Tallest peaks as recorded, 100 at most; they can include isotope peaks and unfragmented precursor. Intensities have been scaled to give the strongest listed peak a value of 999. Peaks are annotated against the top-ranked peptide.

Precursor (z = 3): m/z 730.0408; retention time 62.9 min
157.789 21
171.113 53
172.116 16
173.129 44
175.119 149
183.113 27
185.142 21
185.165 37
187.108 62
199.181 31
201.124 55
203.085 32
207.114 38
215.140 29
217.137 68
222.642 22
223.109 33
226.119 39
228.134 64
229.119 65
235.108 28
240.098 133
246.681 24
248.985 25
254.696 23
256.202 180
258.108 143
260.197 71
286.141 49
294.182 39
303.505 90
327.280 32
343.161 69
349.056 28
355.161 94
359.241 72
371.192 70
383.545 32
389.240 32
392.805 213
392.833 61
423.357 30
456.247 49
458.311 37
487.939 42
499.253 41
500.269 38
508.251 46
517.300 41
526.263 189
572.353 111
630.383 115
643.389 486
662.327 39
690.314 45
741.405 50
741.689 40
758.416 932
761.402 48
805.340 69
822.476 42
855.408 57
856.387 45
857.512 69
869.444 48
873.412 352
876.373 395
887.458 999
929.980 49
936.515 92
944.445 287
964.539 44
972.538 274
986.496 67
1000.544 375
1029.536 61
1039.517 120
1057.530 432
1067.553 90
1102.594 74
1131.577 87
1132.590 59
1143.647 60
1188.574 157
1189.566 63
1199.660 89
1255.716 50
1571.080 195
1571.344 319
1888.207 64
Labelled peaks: y2+ +IK at 260.197, y3+ +E at 389.240, y4+ +Q at 517.300, y5+ +I at 630.383, y7+ +VQ at 857.512, y8+ +D at 972.538, y11+ +GGL at 1199.660, b6+ at 690.314, b8+ +AD at 876.373, y4-NH3+ at 500.269
Call: APQETYADIGGLDVQIQEIK
ID confidence: 0.90
Other contenders: n/a
Modifications: none | Elemental formula: C96H154N24O34 | Backbone bonds with an ion: 9 of 19 | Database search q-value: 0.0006 | Neutral mass: 2187.101 Da | Residues whose order the peaks leave open: A1-Y6, A7-D8, G10-L12, V14-Q15, I19-K20

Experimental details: Taxonomy: Schistosoma mansoni. Sample details: material: esophageal fragment; time: adult, 45 days after mouse infection. Protein digestion was performed with trypsin.